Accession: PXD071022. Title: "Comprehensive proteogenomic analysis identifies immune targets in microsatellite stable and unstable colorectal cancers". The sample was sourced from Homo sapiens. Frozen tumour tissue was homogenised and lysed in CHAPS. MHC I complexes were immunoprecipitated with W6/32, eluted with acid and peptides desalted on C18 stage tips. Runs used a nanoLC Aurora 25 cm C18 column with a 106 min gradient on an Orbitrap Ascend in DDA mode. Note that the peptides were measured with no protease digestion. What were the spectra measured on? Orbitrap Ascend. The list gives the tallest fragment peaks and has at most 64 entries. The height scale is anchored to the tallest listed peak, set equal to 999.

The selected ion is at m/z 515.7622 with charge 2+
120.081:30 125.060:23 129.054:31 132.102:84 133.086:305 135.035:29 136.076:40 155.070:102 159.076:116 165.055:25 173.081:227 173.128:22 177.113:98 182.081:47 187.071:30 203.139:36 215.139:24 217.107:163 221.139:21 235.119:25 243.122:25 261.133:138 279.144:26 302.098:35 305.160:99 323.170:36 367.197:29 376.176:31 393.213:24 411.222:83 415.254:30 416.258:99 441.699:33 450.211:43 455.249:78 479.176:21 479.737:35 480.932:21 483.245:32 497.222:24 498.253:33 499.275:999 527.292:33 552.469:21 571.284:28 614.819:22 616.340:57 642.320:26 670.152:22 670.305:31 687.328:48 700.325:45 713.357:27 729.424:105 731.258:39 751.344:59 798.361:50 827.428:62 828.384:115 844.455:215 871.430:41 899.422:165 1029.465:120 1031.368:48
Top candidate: DADLREQAL
Est. probability: 0.99
Theoretical neutral mass: 1029.5091 Da
Precursor mass error: +0.7 ppm
Explained intensity: 26%
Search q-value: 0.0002
Protein match: Laminin subunit beta-3 (LAMB3, Q13751)
Location: 589-597
What each peak is:
120.081 30 n/a
125.060 23 n/a
129.054 31 n/a
132.102 84 y1
133.086 305 n/a
135.035 29 n/a
136.076 40 n/a
155.070 102 n/a
159.076 116 a2
165.055 25 n/a
173.081 227 n/a
173.128 22 n/a
177.113 98 n/a
182.081 47 n/a
187.071 30 b2
203.139 36 y2
215.139 24 n/a
217.107 163 n/a
221.139 21 n/a
235.119 25 n/a
243.122 25 n/a
261.133 138 n/a
279.144 26 n/a
302.098 35 b3
305.160 99 n/a
323.170 36 n/a
367.197 29 n/a
376.176 31 n/a
393.213 24 n/a
411.222 83 n/a
415.254 30 n/a
416.258 99 n/a
441.699 33 b8-NH3²⁺
450.211 43 b8²⁺
455.249 78 n/a
479.176 21 n/a
479.737 35 n/a
480.932 21 n/a
483.245 32 n/a
497.222 24 n/a
498.253 33 n/a
499.275 999 n/a
527.292 33 int. LREQ
552.469 21 n/a
571.284 28 b5
614.819 22 n/a
616.340 57 y5
642.320 26 n/a
670.152 22 n/a
670.305 31 n/a
687.328 48 n/a
700.325 45 b6
713.357 27 n/a
729.424 105 y6
731.258 39 n/a
751.344 59 n/a
798.361 50 n/a
827.428 62 y7-NH3
828.384 115 b7
844.455 215 y7
871.430 41 a8
899.422 165 b8
1029.465 120 n/a
1031.368 48 n/a